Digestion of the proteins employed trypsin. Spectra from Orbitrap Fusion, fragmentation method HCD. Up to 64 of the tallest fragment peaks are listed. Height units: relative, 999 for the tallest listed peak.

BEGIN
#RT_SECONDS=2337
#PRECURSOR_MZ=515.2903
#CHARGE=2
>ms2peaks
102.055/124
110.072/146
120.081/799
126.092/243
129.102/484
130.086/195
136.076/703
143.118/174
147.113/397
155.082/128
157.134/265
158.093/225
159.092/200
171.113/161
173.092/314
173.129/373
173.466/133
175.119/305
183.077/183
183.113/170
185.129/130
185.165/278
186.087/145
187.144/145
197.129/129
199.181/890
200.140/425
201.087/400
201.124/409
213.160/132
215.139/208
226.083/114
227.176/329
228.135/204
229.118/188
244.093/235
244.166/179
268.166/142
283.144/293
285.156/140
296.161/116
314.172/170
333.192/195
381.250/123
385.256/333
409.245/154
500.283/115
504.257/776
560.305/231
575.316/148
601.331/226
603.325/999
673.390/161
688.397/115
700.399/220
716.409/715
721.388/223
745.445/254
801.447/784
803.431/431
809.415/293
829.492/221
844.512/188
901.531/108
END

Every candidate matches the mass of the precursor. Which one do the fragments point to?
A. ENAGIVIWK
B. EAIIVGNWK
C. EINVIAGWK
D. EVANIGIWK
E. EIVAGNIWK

Answer: B

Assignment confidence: almost certain
Peak annotations: 102.055: a1 | 129.102: y1-H2O | 130.086: y1-NH3 | 147.113: y1 | 159.092: Imm-W | 173.092: a2 | 183.077: b2-H2O | 201.087: b2 | 296.161: b3-H2O | 314.172: b3 | 333.192: y2 | 409.245: b4-H2O | 504.257: y4 | 603.325: y5 | 716.409: y6 | 829.492: y7